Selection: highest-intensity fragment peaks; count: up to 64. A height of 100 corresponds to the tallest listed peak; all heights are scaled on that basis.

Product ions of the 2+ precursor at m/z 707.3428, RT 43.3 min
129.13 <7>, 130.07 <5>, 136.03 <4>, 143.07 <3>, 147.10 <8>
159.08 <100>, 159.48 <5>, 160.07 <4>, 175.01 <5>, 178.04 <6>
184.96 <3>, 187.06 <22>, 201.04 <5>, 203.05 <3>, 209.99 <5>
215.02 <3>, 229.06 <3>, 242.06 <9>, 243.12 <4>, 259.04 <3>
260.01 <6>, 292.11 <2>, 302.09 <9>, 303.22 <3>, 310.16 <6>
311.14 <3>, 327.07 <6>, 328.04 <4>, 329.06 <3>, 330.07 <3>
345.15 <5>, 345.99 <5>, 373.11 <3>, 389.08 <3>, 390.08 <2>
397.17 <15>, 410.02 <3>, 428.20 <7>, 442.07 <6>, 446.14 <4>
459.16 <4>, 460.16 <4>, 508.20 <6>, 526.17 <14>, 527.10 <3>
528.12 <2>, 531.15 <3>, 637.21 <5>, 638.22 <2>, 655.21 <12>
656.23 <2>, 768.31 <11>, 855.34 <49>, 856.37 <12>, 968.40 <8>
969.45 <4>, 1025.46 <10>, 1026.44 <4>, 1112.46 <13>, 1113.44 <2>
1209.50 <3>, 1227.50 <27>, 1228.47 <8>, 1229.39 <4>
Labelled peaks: y1 +K at 147.10 | y2 +Y at 310.16 | y3 +S at 397.17 | y4 +E at 526.17 | y5 +E at 655.21 | y6 +L at 768.31 | y7 +S at 855.34 | y8 +I at 968.40 | y9 +G at 1025.46 | y10 +S at 1112.46 | y11 +D at 1227.50 | b2 +SV at 187.06 | b3 +D at 302.09 | b4 +S at 389.08 | b5 +G at 446.14 | y1-H2O at 129.13 | y2-H2O at 292.11 | y4-H2O at 508.20 | y5-H2O at 637.21 | y11-H2O at 1209.50 | a2 at 159.08 | imm(Y) at 136.03 | y4 isotope at 527.10 | y5 isotope at 656.23 | y7 isotope at 856.37 | y8 isotope at 969.45 | y9 isotope at 1026.44 | y10 isotope at 1113.44 | y11 isotope at 1228.47
Leading candidate: SVDSGISLEESYK
Reliability: secure, 99%
Modified residues: none; Formula: C60H96N14O25; Theoretical neutral mass: 1412.6671 Da; Precursor error: +2.8 ppm; Share of listed intensity explained: 72%; Precursor neutral mass: 1412.671 Da; Order not fixed by the main ion series: S1-V2

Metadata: Digestion: trypsin. Fragmentation mode: HCD. MS2 resolution: low (0.5 m/z tolerance).